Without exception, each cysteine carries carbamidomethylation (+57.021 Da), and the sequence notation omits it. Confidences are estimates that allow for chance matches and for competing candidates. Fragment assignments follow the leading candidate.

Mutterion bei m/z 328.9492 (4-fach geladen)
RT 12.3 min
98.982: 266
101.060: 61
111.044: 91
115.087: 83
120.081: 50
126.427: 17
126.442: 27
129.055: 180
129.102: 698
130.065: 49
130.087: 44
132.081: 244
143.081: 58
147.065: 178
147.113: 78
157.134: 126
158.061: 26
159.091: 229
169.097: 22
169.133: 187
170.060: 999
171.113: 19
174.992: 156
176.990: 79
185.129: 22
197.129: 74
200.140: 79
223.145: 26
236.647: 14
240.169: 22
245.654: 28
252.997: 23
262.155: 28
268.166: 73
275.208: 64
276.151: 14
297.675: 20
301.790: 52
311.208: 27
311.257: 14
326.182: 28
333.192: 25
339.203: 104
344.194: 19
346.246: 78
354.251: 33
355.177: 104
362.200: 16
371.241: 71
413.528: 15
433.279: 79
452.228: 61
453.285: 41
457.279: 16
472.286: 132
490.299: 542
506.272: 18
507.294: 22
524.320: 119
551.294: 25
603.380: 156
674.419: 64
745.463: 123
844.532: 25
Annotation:
ion	m/z
y1	147.11
y2	275.21
y3	346.25
y4	433.28
y5	490.30
y5 2+	245.65
y6	603.38
y7	674.42
y8	745.46
y9	844.53
y1-H2O	129.10
y1-NH3	130.09
y5-H2O	472.29
y5-H2O 2+	236.65
b3-NH3	355.18
b4-NH3	452.23
b5-NH3	551.29
b5-NH3 2+	276.15
PVA internal	268.17
PVAA internal	339.20
GSAK internal	344.19
immonium W	159.09
Potential peptides:
  WGKPVAAIGSAKK: 0.99
Formula: C61H101N17O15
Calculated mass: 1311.7663 Da
Bond coverage: 9 of 12
Source protein: Catalase (SMACR_06468, A0A8S8ZN54)
Species: Sordaria macrospora

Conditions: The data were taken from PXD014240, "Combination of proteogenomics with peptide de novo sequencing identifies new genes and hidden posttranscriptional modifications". The sample analysed here came from Sordaria macrospora. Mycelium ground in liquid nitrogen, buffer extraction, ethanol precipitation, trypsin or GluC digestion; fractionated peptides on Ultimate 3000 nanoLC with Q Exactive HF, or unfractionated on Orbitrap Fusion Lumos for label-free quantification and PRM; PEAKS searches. Experimental condition: strain: R19027 (wild type); genotype: wild type; genome: PRJNA391581; material: mycelium; time: 7 days; medium: BMM liquid medium; method: trypsin digestion, pH 8. Proteins were cut into peptides with trypsin.